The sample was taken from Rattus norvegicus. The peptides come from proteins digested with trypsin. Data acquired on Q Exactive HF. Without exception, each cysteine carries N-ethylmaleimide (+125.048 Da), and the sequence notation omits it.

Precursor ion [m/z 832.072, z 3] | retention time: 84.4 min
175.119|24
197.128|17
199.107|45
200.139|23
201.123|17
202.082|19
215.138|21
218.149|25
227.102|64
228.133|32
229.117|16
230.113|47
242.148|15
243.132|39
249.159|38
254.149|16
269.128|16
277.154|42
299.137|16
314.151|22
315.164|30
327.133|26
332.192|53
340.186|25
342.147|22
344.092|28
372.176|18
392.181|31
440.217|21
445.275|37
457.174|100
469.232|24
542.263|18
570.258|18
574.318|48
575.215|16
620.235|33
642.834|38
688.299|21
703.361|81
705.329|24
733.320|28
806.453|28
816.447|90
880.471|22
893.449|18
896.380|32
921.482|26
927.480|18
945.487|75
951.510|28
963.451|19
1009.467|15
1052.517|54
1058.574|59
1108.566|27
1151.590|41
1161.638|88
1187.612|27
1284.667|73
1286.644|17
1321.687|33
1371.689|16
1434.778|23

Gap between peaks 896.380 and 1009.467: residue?
The match is leucine or isoleucine (L/I): gap 113.087, residue mass 113.084.

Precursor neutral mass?
Neutral mass: 2493.194 Da; formula: (m/z − 1.00728) × 3.

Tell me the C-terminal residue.
Lysine, i.e. K.

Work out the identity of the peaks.
| m/z | ion |
|---|---|
| 457.174 | b3 |
| 816.447 | y7 |
| 703.361 | y6 |
| 945.487 | y8 |
| 1284.667 | y11 |
| 227.102 | internal PE |
| 1058.574 | y9 |
| 332.192 | y3 |
| 574.318 | y5 |
| 199.107 | internal PE-28 |
| 277.154 | internal LY |
| 243.132 | internal EL |
| 642.834 | y11(2+) |
| 249.159 | internal LY-28 |
| 445.275 | y4 |
| 620.235 | internal CDLY |
| 896.380 | b6 |
| 228.133 | internal IN |
| 392.181 | internal DLY |
| 315.164 | y3-17 |
| 733.320 | b5 |
| 344.092 | internal CD |
| 1187.612 | y10 |
| 327.133 | internal YY |
| 218.149 | y2 |
| 340.186 | internal PEL |
| 469.232 | internal PELE |
| 705.329 | a5 |
| 200.139 | y2-18 |
| 314.151 | a2 |
| 342.147 | b2 |
| 215.138 | internal EL-28 |
| 440.217 | internal LYY |
| 202.082 | internal NS |
| 927.480 | y8-18 |
| 570.258 | b4 |
| 542.263 | a4 |
| 372.176 | internal ELE |
| 201.123 | y2-17 |
| 299.137 | internal NSP |
| 1371.689 | y12 |
| 229.117 | internal DL |
| 1009.467 | b7 |

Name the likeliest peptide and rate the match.
1) LCDLYYINSPELELEELNAK 99%

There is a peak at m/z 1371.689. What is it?
Identity of m/z 1371.689: y12 - the last 12 residues (SPELELEELNAK), charge 1+.